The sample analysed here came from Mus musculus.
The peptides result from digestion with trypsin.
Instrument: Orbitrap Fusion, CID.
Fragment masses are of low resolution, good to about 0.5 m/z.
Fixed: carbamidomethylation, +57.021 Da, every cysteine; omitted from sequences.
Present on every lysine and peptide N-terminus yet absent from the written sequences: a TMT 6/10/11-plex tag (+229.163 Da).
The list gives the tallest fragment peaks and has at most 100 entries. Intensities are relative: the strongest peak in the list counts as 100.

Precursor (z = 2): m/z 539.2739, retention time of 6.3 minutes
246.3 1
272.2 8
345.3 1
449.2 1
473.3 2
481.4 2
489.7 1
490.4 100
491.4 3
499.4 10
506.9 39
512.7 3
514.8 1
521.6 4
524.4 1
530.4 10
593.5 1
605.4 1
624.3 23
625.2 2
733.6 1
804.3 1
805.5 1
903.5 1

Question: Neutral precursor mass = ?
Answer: The m/z less the proton mass (1.00728), all multiplied by 2, is 1076.533 Da.

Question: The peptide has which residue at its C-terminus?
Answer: Arginine (R)

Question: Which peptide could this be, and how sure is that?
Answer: S(+79.97)AHQVAR
Reliability: 0.98

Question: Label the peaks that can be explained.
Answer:
y(3)	345.3
b(3)	605.4
b(6)	903.5
b(6)-98	805.5
parent-98^2	490.4
parent-18^2	530.4

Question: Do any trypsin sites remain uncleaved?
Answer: No missed sites.

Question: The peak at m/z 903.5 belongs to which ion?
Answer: The identity of the m/z 903.5 peak is b(6): the first 6 residues (SAHQVA), charge 1+.

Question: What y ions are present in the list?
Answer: y3.